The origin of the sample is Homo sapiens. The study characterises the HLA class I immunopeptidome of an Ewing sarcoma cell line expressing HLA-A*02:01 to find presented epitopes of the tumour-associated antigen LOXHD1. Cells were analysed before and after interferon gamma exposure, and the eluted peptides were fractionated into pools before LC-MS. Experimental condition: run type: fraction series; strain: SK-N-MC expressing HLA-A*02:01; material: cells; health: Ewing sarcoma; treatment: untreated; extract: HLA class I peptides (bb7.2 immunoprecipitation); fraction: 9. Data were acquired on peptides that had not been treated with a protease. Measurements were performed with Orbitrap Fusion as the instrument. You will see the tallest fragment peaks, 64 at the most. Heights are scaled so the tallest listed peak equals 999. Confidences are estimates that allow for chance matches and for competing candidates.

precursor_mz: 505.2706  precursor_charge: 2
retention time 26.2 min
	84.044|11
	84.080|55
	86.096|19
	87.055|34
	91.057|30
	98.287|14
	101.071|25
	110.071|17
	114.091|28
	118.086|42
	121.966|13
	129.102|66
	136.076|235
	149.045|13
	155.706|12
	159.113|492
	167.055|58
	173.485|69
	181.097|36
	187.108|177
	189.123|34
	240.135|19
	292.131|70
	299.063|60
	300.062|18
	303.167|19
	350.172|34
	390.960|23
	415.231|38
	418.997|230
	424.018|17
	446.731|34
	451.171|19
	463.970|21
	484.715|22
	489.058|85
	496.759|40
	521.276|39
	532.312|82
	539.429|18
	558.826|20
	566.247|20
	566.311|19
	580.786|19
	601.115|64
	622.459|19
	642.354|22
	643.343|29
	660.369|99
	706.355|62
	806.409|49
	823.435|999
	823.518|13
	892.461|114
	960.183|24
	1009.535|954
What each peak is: 118.086 is y1 +V; 189.123 is y2 +A; 303.167 is y3 +N; 532.312 is y5 +KT; 660.369 is y6 +Q; 823.435 is y7 +Y; 187.108 is b2 +SV; 350.172 is b3 +Y; 892.461 is b8; 446.731 is b8 2+; 642.354 is y6-H2O; 643.343 is y6-NH3; 806.409 is y7-NH3; 159.113 is a2; 496.759 is p-NH3 2+; 1009.535 is p; 292.131 is int YQ; 415.231 is int KTNA; 521.276 is int YQKT; 84.044 is Imm-Q-NH3; 84.080 is Imm-K-NH3; 87.055 is Imm-N; 101.071 is Imm-Q; 136.076 is Imm-Y
First choice: SVYQKTNAV (99%)
Monoisotopic mass: 1008.5240 Da | Precursor error: +2.6 ppm | Share of listed intensity explained: 76% | Bond coverage: 6 of 8 | Protein's organism: Homo sapiens | Observed mass: 1008.527 Da | Residues the ladder does not order: S1-V2, K5-T6